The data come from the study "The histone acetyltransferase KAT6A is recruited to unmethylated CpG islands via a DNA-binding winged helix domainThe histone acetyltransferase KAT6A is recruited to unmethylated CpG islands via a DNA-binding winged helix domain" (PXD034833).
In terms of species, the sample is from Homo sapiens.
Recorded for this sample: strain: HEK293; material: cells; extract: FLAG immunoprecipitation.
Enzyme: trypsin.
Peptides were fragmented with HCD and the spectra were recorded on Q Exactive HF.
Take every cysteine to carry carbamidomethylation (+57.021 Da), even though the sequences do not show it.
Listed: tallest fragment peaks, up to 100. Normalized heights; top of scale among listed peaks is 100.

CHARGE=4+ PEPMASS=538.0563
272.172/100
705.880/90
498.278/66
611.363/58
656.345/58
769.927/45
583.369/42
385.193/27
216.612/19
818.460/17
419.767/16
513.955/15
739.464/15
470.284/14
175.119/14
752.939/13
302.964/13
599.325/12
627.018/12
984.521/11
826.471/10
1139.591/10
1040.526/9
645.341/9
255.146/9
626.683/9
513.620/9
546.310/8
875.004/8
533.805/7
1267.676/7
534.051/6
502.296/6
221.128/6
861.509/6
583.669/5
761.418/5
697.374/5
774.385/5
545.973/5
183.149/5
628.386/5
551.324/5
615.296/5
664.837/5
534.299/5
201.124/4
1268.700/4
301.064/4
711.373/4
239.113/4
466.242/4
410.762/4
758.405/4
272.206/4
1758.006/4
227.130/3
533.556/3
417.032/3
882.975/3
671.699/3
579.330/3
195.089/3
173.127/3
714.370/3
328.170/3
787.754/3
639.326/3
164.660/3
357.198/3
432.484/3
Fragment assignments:
- y1 +R, 175.119
- y2 +P, 272.172
- y5 +MIE, 645.341
- y6 +E, 774.385
- y8 +PL, 984.521
- y10²⁺ +GR, 599.325
- y11²⁺ +N, 656.345
- y12²⁺ +V, 705.880
- y13²⁺ +K, 769.927
- y13³⁺, 513.620
- y14²⁺ +I, 826.471
- b3 +RGN, 328.170
- b4 +G, 385.193
- b5 +L, 498.278
- b6 +I, 611.363
- b7 +K, 739.464
- b8²⁺ +V, 419.767
- b14²⁺, 752.939
- b14³⁺, 502.296
- b15²⁺ +M, 818.460
- b15³⁺, 545.973
- b16²⁺ +I, 875.004
- b16³⁺, 583.669
- b17³⁺ +E, 626.683
- y2-NH3, 255.146
- y12-NH3²⁺, 697.374
- y13-NH3²⁺, 761.418
- b8-H2O²⁺, 410.762
- a4, 357.198
- a5, 470.284
- a6, 583.369
- precursor-H2O⁴⁺, 533.556
- precursor-NH3⁴⁺, 533.805
- y13³⁺ M+1, 513.955
- b15³⁺ M+1, 546.310
- b17³⁺ M+1, 627.018
Candidate peptides:
1. RGNGLIKVNGRPLEMIEPR (0.99)
Modifications: none
Molecular formula: C92H161N31O26S
Share of listed intensity explained: 81%
Bond coverage: 14 of 18
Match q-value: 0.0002
Neutral mass: 2148.196 Da
Order not fixed by the main ion series: R1-N3, G10-R11, P12-L13